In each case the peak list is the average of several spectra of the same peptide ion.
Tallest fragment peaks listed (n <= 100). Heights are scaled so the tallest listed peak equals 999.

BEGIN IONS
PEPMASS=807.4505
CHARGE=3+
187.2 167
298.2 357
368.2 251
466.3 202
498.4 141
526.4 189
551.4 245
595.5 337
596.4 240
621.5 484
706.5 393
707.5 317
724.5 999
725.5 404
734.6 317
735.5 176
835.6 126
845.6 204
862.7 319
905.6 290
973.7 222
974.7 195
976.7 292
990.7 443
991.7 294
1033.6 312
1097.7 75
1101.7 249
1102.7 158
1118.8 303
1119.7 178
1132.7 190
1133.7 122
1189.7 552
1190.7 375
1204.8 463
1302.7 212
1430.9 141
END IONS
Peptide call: ILMHTQPPDVGLQQQILTIFK, 0.99
PTMs: none
Theoretical neutral mass: 2419.3297 Da
Peak annotations:
* 724.5 = b6
* 1189.7 = b11
* 621.5 = y5
* 990.7 = y8
* 725.5 = b6 13C
* 706.5 = b6-H2O
* 1190.7 = b11 13C
* 595.5 = b11++
* 862.7 = y7
* 734.6 = y6
* 1033.6 = b9
* 1118.8 = y9
* 991.7 = y8 13C
* 1101.7 = y9-NH3
* 973.7 = y8-NH3
* 1302.7 = b12
* 845.6 = y7-NH3
* 1132.7 = b10
* 1119.7 = y9 13C
* 735.5 = y6 13C
* 1102.7 = y9-NH3 13C
* 1430.9 = b13
* 1133.7 = b10 13C
* 1097.7 = y19++

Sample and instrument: The origin of the sample is Zea mays. For these spectra the fragmentation method was HCD. Fragment masses are of low resolution, good to about 0.5 m/z.